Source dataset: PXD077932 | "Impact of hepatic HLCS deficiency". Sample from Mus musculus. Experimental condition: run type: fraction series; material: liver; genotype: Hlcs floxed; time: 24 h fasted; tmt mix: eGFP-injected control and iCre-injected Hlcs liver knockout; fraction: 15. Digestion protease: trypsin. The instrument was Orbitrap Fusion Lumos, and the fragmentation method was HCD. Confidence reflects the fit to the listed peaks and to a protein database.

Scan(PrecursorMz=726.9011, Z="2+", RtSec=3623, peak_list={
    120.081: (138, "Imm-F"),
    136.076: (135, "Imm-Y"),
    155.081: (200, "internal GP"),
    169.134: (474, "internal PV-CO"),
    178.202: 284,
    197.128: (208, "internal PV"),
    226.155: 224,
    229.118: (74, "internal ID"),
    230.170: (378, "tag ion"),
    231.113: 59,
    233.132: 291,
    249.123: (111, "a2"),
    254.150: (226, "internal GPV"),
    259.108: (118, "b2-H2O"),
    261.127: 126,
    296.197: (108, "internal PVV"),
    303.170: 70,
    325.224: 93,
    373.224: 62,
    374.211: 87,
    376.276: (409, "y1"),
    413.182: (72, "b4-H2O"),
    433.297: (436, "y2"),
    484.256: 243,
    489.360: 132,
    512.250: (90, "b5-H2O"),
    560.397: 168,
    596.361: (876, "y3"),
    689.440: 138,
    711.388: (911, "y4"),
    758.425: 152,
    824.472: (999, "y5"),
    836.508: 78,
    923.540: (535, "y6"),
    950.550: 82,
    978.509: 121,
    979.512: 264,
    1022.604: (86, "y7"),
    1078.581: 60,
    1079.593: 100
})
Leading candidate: EFGPVVIDYGK(tmt) (0.99)
PTMs: a TMT 6/10/11-plex tag on K11
Molecular formula: C66[13C]4H106N13[15N]O19
Mass error: +0.9 ppm
Protein's organism: Mus musculus
Order taken from the database: E1-P4